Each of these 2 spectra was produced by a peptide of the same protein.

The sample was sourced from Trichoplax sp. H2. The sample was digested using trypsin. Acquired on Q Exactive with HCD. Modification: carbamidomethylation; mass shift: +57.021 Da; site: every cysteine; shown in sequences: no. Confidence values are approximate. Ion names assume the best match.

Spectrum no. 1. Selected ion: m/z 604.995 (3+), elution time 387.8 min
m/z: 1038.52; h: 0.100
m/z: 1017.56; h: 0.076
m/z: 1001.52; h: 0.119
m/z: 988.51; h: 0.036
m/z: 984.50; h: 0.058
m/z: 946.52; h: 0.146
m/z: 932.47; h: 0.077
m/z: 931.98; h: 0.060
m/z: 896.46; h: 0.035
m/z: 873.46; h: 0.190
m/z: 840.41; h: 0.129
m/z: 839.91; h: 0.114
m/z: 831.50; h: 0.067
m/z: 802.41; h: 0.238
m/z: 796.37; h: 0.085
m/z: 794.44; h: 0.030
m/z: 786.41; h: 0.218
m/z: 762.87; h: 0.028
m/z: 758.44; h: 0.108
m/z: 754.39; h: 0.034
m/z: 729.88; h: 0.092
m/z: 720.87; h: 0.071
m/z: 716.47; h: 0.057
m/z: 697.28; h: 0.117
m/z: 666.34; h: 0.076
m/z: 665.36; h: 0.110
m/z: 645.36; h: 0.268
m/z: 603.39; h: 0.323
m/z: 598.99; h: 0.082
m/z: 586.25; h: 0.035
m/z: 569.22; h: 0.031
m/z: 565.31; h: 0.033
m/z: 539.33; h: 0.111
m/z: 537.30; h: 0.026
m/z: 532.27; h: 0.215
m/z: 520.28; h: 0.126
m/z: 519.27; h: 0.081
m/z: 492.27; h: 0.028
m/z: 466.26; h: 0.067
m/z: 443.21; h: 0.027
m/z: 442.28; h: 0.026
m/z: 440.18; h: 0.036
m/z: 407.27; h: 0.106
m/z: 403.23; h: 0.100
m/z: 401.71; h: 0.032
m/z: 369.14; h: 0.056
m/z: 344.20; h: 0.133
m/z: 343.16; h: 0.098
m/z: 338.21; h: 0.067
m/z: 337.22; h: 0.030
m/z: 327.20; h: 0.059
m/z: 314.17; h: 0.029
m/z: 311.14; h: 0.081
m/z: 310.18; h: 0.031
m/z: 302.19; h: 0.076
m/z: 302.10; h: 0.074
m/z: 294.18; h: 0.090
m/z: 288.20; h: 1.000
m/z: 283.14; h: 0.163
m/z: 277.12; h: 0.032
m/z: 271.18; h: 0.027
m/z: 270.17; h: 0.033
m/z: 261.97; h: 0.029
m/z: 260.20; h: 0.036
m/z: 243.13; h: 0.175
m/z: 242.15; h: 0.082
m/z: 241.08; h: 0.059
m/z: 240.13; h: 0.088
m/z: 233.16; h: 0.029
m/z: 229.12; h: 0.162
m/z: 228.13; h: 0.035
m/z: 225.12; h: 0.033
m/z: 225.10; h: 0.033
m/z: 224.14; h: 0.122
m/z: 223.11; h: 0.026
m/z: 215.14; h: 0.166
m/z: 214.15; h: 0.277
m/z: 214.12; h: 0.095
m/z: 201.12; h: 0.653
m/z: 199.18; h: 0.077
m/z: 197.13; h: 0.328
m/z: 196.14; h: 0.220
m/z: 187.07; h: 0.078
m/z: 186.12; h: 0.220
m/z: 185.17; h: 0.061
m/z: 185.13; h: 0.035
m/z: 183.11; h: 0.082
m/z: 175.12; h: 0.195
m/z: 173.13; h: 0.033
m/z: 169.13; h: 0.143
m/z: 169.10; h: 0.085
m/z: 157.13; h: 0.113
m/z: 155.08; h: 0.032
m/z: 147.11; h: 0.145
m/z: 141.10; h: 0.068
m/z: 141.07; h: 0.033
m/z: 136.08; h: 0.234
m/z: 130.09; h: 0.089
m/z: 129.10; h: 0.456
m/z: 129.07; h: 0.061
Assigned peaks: 175.12: y1 +R, 288.20: y2 +L, 403.23: y3 +D, 532.27: y4 +E, 645.36: y5 +L, 758.44: y6 +L, 873.46: y7 +D, 1001.52: y8 +Q, 565.31: y9++ +K, 665.36: y11++ +AE, 729.88: y12++ +E, 786.41: y13++ +L, 242.15: b2 +QL, 271.18: y2-NH3, 984.50: y8-NH3, 720.87: y12-H2O++, 224.14: b2-H2O, 225.12: b2-NH3, 337.22: b3-H2O, 338.21: b3-NH3, 466.26: b4-H2O, 537.30: b5-H2O, 666.34: b6-H2O, 794.44: b7-H2O, 1038.52: b9-NH3, 519.27: b9-H2O++, 754.39: b13-H2O++, 214.15: a2, 598.99: precursor-H2O+++, 314.17: int(LEA), 443.21: int(LEAE)
Possible sequences: {"QLLEAEKQDLLEDLR": "99%"}

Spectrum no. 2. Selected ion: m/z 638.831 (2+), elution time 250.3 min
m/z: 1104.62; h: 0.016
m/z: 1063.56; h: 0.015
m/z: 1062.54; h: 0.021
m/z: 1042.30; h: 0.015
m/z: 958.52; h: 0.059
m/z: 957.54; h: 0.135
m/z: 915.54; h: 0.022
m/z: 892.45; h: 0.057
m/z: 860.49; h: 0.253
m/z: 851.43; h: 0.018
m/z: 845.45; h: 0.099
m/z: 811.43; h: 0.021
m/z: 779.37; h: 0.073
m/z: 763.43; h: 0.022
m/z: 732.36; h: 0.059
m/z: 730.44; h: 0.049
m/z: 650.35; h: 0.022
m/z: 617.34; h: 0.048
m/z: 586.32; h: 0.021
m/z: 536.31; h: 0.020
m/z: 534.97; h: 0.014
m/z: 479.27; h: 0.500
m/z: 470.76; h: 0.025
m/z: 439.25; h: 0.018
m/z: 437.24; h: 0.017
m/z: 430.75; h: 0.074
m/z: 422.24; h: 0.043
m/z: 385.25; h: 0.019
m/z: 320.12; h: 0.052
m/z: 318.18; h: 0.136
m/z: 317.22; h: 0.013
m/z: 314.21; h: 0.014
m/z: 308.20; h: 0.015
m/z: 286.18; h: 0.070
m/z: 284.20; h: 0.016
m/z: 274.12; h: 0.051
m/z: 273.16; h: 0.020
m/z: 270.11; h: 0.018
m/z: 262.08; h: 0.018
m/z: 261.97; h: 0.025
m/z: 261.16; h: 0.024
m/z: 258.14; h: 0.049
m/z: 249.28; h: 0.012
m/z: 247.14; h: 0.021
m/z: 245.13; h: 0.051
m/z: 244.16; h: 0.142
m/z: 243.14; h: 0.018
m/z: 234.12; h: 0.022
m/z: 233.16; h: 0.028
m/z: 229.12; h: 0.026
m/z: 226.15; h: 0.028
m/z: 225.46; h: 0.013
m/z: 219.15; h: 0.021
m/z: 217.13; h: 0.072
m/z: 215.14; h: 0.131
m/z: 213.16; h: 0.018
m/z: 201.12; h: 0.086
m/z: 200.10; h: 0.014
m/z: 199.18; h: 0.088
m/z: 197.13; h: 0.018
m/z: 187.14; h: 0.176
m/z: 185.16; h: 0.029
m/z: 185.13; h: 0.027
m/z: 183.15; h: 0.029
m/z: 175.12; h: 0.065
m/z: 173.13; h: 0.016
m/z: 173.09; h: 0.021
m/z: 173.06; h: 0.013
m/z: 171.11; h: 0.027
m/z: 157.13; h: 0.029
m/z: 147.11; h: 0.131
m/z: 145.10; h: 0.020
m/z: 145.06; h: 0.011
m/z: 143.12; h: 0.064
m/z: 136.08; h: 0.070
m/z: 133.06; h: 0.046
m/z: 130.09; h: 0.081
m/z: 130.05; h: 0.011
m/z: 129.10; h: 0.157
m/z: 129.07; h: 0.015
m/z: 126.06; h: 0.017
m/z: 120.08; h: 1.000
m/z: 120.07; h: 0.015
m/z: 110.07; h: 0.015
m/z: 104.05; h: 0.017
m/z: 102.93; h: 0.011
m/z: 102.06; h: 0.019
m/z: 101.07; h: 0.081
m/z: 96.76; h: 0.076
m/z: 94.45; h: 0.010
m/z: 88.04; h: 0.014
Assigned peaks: 147.11: y1 +K, 422.24: y3 +FQ, 650.35: y5 +EV, 763.43: y6 +I, 860.49: y7 +P, 430.75: y7++, 957.54: y8 +P, 479.27: y8++, 1104.62: y9 +F, 173.06: b2 +GD, 320.12: b3 +F, 129.10: y1-H2O, 130.09: y1-NH3, 258.14: y2-NH3, 470.76: y8-NH3++, 145.06: a2, 201.12: int(EV-CO), 215.14: int(IE-CO), 217.13: int(FP-CO), 219.15: int(VF-CO), 229.12: int(EV), 243.14: int(IE), 245.13: int(FP), 247.14: int(VF), 308.20: int(PPI), 437.24: int(PPIE), 536.31: int(PPIEV), 586.32: int(PIEVF), 88.04: immonium D, 101.07: immonium Q, 102.06: immonium E, 120.08: immonium F
Possible sequences: {"GDFPPIEVFQK": "99%"}

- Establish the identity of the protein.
  EH domain-containing protein (TRIADDRAFT_25492, B3RY77, Trichoplax adhaerens).

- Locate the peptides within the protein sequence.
  QLLEAEKQDLLEDLR (265-279), GDFPPIEVFQK (347-357).

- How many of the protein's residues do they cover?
  Sequence coverage: 26/572 residues, 5%.